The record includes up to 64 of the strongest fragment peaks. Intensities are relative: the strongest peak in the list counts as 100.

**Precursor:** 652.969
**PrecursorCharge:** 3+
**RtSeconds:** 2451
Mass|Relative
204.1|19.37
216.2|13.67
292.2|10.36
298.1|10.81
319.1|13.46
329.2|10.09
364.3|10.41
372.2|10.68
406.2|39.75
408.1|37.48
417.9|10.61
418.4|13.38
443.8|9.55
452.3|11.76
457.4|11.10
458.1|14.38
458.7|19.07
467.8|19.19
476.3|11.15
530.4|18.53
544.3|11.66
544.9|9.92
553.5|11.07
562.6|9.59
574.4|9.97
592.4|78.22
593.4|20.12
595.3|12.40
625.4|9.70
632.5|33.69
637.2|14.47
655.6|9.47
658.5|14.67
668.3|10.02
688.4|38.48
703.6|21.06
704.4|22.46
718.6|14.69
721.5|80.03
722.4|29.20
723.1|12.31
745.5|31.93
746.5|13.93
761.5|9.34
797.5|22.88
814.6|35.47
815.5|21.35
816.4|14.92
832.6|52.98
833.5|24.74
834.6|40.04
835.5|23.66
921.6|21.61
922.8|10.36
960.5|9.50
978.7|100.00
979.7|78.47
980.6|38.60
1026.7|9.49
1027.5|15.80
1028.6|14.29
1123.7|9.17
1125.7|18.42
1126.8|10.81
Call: SSKPSGSNSFGSIEWSDGK (confidence 99%)
Theoretical neutral mass: 1955.8861 Da | Intensity explained: 59% | Bond coverage: 8 of 18 | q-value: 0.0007 | Measured neutral mass: 1955.885 Da | Termini: one end was not made by the enzyme | Residues whose order the peaks leave open: S1-N8, S16-K19
Fragment ions: y4 406.2, y5 592.4, y6 721.5, y7 834.6, y7(2+) 417.9, y8 921.6, y9 978.7, y10 1125.7, b8 745.5, b9 832.6, b12 1123.7, b12(2+) 562.6, y5-H2O 574.4, y6-NH3 704.4, b9-H2O 814.6, b9-H2O(2+) 408.1, b12-H2O(2+) 553.5, y5 13C 593.4, y6 13C 722.4, b8 13C 746.5, b9-H2O 13C 815.5, b9 13C 833.5, y7 13C 835.5, y9 13C 979.7, y10 13C 1126.8

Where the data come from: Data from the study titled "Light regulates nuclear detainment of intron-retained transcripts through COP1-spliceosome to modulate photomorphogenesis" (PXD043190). The material is from Arabidopsis thaliana. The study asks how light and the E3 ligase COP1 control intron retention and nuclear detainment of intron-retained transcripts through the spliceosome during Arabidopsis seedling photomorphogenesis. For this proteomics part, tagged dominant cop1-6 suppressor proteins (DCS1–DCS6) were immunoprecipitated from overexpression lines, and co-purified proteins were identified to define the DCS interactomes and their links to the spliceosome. The sample: genotype: DCS4 overexpression (Flag tag); treatment: immunoprecipitation bait DCS4 (Flag tag). Digested with trypsin. The mass spectrometer used was Orbitrap Fusion, with HCD as the fragmentation method. Fragment m/z values are accurate only to about 0.5.